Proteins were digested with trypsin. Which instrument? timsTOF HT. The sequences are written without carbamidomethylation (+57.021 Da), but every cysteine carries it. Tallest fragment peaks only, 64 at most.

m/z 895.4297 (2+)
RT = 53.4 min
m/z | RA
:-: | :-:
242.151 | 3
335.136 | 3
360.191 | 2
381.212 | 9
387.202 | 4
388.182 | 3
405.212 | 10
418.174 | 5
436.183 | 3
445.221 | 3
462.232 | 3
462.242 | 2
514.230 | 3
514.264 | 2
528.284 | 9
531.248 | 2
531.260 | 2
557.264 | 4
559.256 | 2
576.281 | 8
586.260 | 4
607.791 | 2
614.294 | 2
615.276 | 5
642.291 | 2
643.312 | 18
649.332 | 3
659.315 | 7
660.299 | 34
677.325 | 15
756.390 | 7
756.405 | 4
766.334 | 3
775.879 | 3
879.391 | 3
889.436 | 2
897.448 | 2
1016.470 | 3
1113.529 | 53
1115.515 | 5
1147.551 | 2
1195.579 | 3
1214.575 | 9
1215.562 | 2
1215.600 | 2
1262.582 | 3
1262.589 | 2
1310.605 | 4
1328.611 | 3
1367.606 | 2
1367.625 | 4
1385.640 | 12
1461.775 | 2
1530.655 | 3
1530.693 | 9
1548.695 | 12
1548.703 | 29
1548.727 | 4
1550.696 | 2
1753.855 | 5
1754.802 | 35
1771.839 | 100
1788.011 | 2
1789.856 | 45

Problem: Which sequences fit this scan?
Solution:
1. QIYGNTPEMIDFFSK, probability 0.99

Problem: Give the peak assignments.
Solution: 242.151 -> b2; 335.136 -> int. YGN; 381.212 -> y3; 387.202 -> b3-H2O; 388.182 -> b3-NH3; 405.212 -> b3; 436.183 -> int. YGNT; 462.232 -> b4; 528.284 -> y4; 557.264 -> y9++; 559.256 -> b5-NH3; 576.281 -> b5; 607.791 -> y10++; 643.312 -> y5; 649.332 -> a6; 659.315 -> b6-H2O; 660.299 -> b6-NH3; 677.325 -> b6; 756.390 -> y6; 766.334 -> y13-NH3++; 1016.470 -> y8; 1113.529 -> y9; 1147.551 -> b10; 1214.575 -> y10; 1262.582 -> b11; 1310.605 -> y11-H2O; 1328.611 -> y11; 1367.625 -> y12-H2O; 1385.640 -> y12; 1530.693 -> y13-H2O; 1548.703 -> y13; 1789.856 -> prec

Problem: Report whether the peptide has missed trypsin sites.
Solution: None were missed.

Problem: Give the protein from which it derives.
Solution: Aminopeptidase N (D1631_07775, A0A3M7TEW1), residues 267 to 281 (shared; other genes: 1).

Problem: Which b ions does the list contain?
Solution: b2, b3, b4, b5, b6, b10 and b11.

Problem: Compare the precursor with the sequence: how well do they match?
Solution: Theoretical m/z 895.4269; mass error +3.1 ppm.